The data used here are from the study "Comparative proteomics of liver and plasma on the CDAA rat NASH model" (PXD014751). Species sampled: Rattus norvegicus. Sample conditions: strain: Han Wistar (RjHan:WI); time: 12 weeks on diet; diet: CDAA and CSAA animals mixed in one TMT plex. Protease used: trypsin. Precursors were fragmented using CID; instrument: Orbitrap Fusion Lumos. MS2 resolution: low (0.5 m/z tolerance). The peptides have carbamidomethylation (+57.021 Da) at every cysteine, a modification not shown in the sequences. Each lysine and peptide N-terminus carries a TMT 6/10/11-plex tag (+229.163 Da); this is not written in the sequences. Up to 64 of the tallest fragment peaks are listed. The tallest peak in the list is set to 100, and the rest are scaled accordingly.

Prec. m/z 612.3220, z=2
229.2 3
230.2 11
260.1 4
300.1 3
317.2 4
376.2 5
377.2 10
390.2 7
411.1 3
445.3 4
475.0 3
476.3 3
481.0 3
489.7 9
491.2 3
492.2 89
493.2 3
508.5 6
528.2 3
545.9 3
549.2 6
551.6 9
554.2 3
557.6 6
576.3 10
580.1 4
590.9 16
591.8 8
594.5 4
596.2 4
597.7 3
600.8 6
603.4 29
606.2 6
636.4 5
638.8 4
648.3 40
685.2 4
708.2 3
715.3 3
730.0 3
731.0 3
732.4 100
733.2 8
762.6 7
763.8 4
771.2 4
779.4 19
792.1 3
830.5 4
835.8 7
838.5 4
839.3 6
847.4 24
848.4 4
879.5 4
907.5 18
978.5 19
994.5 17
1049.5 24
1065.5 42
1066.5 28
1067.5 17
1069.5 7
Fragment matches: 229.2 -> y2-NH3, 300.1 -> y3-NH3, 317.2 -> y3, 377.2 -> b1, 445.3 -> y4, 492.2 -> b2, 493.2 -> b2 iso1, 549.2 -> b3, 576.3 -> y5, 603.4 -> precursor-H2O^2, 648.3 -> b4, 715.3 -> y7-NH3, 732.4 -> y7, 733.2 -> y7 iso1, 779.4 -> b5, 847.4 -> y8, 848.4 -> y8 iso1, 907.5 -> b6, 978.5 -> b7, 1049.5 -> b8
First choice: FDGVMQAAR, firm
Mods: only the fixed ones
Mass error: -3.0 ppm
Matched intensity: 58%
Bonds covered: 8 of 8
From protein: Hydroxymethylglutaryl-CoA lyase, mitochondrial (Hmgcl, P97519)
Measured neutral mass: 1222.629 Da